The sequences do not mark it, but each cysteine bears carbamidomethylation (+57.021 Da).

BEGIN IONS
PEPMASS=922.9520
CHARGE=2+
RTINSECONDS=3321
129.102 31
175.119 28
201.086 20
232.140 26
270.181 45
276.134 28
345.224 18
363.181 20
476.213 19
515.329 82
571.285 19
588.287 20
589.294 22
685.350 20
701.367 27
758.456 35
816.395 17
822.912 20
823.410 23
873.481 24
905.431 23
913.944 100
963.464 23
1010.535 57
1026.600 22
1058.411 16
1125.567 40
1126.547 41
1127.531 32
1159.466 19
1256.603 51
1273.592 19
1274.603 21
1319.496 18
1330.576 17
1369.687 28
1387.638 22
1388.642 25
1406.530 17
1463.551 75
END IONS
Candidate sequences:
1. EAFQLMDHDKDGILGR (prob. 99%)
Modified residues: none
Formula: C79H125N23O26S
Monoisotopic mass: 1843.8887 Da
Precursor error: +0.4 ppm
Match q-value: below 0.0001
Organism: Nasonia vitripennis
Precursor neutral mass: 1843.889 Da
Residues the ladder does not order: E1-A2, F3-Q4, K10-D11, G12-I13
Peak labels:
175.119 y1
201.086 b2
232.140 y2
276.134 int FQ
345.224 y3
476.213 b4
515.329 y5
571.285 b5-H2O
589.294 b5
685.350 y12++
758.456 y7
822.912 y14++
823.410 y14++ iso1
873.481 y8
913.944 p-H2O++
1010.535 y9
1125.567 y10
1256.603 y11
1330.576 b11
1369.687 y12

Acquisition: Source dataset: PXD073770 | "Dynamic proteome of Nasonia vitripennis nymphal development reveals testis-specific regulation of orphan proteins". This sample is of Nasonia vitripennis origin. The sample was digested using trypsin. Instrument = Q Exactive HF.